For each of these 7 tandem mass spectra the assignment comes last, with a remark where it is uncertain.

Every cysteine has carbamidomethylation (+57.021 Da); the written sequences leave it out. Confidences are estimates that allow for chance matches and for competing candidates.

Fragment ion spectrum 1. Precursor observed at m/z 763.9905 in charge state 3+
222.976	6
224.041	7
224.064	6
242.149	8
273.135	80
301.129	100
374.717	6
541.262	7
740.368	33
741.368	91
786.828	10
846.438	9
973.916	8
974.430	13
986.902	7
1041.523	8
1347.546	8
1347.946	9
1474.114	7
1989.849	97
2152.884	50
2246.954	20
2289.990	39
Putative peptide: GGWICTQNSDCSFLSSGEER, probability 0.60
Peak annotations: 301.13 b3; 1989.85 y17; 273.14 a3; 986.90 y17-NH3(2+)

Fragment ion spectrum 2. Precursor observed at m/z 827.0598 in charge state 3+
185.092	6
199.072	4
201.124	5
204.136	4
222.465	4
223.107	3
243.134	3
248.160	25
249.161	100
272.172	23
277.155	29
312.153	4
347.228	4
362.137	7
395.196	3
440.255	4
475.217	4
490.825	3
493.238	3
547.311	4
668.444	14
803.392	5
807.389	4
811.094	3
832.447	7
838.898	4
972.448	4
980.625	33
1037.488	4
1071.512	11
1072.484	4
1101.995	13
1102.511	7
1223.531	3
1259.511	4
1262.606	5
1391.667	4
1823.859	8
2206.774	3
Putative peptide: YIESYFASQQSEVDREAEVTK, probability 0.99
Monoisotopic mass: 2478.1551 Da
Peak annotations: 249.16 a2; 277.16 b2; 248.16 y2; 1102.00 y19(2+); 1823.86 y16; 832.45 y7; 201.12 internal-VT; 1262.61 y11; 803.39 y14(2+); 347.23 y3; 547.31 y5; 1037.49 y18(2+); 838.90 y15(2+); 475.22 b4-H2O; 243.13 internal-IE; 493.24 b4

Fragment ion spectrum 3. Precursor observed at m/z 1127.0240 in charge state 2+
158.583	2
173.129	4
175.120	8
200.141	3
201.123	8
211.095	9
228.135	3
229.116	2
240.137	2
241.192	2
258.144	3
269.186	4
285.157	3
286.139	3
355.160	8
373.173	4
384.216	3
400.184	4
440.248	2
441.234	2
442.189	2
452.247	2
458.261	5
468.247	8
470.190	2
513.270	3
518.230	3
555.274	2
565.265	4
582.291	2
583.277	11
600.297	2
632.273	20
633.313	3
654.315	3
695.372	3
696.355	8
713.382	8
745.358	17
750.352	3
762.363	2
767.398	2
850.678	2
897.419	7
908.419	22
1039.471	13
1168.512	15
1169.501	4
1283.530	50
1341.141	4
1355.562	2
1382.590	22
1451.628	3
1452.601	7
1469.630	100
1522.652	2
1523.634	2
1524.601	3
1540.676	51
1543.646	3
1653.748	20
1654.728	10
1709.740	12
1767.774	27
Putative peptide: SLDGLNLASVDEMYINNNDR, probability 0.98
Monoisotopic mass: 2252.0379 Da
Peak annotations: 1469.63 y12; 1540.68 y13; 1283.53 y10; 1382.59 y11; 908.42 y7; 1653.75 y14; 632.27 y5; 745.36 y6; 1168.51 y9; 1039.47 y8; 583.28 b6-NH3; 713.38 b7; 175.12 y1; 468.25 b5-H2O; 696.36 b7-NH3; 201.12 b2; 355.16 b4-H2O; 1452.60 y12-NH3; 373.17 b4; 400.18 internal-DGLN; 173.13 a2; 695.37 b7-H2O; 518.23 y4; 286.14 internal-LDG; 258.14 internal-ASV; 285.16 internal-GLN; 1451.63 y12-H2O; 200.14 internal-LN-CO; 228.14 internal-LN; 1523.63 y13-NH3; 582.29 b6-H2O; 1522.65 y13-H2O; 767.40 b8-NH3; 600.30 b6; 229.12 internal-LD

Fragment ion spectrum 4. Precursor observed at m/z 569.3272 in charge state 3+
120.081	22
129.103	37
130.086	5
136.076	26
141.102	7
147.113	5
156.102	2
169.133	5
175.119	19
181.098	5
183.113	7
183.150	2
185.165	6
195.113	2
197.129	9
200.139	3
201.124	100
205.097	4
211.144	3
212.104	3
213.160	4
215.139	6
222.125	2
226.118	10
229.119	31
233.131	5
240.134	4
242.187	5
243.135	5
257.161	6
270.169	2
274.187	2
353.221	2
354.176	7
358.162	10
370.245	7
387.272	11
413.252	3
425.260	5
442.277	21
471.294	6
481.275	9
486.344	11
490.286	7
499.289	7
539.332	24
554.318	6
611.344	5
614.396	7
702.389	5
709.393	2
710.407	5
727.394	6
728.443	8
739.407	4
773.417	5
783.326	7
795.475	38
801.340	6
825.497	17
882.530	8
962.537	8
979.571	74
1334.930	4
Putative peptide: DLELKQPGPNQVLVR, probability 0.99
Monoisotopic mass: 1704.9523 Da; Taxon: Verticillium dahliae
Peak annotations: 201.12 a2; 979.57 y9; 229.12 b2; 175.12 y1; 825.50 y7; 486.34 y4; 387.27 y3; 358.16 b3; 226.12 internal-QP; 728.44 y6; 962.54 y9-NH3; 614.40 y5; 499.29 internal-ELKQ; 490.29 y9(2+); 370.25 y3-NH3; 215.14 internal-LE-CO; 554.32 y10(2+); 185.17 internal-VL-CO; 257.16 y2-NH3; 727.39 b6; 242.19 internal-LK; 243.14 internal-LE; 213.16 internal-VL; 413.25 y7(2+); 212.10 internal-PN; 709.39 b6-H2O; 274.19 y2

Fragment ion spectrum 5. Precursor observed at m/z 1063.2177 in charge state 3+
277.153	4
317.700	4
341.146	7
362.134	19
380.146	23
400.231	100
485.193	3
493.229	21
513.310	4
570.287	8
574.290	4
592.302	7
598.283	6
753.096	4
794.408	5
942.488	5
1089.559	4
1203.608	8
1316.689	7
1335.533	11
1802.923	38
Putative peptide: DTYLVPVPAGDSGLPEFLLNFSDNLIPQR, probability 0.90
Monoisotopic mass: 3186.6237 Da
Peak annotations: 400.23 y3; 1802.92 y15; 380.15 b3; 493.23 b4; 362.13 b3-H2O; 1203.61 y10; 592.30 b5; 341.15 internal-PAGD; 1316.69 y11; 942.49 y8; 513.31 y4; 574.29 b5-H2O; 1089.56 y9; 277.15 internal-YL; 485.19 internal-PAGDSG

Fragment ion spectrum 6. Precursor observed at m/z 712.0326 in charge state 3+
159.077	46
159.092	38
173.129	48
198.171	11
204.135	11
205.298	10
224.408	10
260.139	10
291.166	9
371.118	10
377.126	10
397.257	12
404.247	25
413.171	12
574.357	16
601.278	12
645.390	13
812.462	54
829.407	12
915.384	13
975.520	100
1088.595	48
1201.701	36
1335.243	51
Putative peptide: SATWDDTGVLLYSTLNHIK, probability 0.90
Monoisotopic mass: 2133.0742 Da
Peak annotations: 975.52 y8; 812.46 y7; 1088.60 y9; 159.08 b2; 159.09 imm. W; 1201.70 y10; 915.38 b9-H2O; 397.26 y3

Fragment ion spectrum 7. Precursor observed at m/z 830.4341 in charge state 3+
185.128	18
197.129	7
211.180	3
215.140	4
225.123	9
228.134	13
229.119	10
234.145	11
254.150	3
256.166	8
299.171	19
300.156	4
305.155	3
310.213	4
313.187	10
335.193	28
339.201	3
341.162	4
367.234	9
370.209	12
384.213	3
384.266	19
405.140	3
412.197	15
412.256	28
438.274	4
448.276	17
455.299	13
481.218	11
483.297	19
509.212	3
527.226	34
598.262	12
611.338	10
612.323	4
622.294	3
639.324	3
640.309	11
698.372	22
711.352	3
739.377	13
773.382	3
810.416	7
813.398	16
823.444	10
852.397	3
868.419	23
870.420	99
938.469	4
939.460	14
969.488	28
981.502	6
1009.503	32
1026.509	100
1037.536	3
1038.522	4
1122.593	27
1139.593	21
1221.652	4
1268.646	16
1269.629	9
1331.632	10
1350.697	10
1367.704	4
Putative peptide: ALAGVAPGWADLVELGVGDSYLTSK, probability 0.99
Monoisotopic mass: 2488.2850 Da
Peak annotations: 1026.51 y10; 870.42 y8; 527.23 internal-PGWAD; 1009.50 b11; 969.49 y9; 412.26 b5; 335.19 y3; 1122.59 b12; 698.37 y6; 1139.59 y11; 299.17 internal-AGVA; 483.30 b6; 185.13 b2; 448.28 y4; 813.40 y7; 1268.65 y12; 412.20 internal-APGW; 455.30 a6; 228.13 internal-AGV; 234.15 y2; 640.31 internal-PGWADL; 611.34 y5; 1350.70 b14; 229.12 internal-DL; 313.19 b4; 823.44 b9; 256.17 b3; 197.13 internal-LT-H2O; 215.14 internal-LT; 1367.70 y13; 300.16 internal-ADL; 1221.65 b13; 341.16 internal-PGW

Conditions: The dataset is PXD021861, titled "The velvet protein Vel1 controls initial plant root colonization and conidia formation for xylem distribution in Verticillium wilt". The sample was sourced from Verticillium dahliae JR2. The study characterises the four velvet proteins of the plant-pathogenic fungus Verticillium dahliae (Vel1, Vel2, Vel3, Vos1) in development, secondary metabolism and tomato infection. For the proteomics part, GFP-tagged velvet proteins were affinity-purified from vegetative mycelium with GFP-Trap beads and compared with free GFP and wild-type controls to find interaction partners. Cleaved with trypsin. Note that the instrument was Q Exactive HF. Peaks come from MaxQuant's processed lists, in which most multiply charged fragments are given as 1+.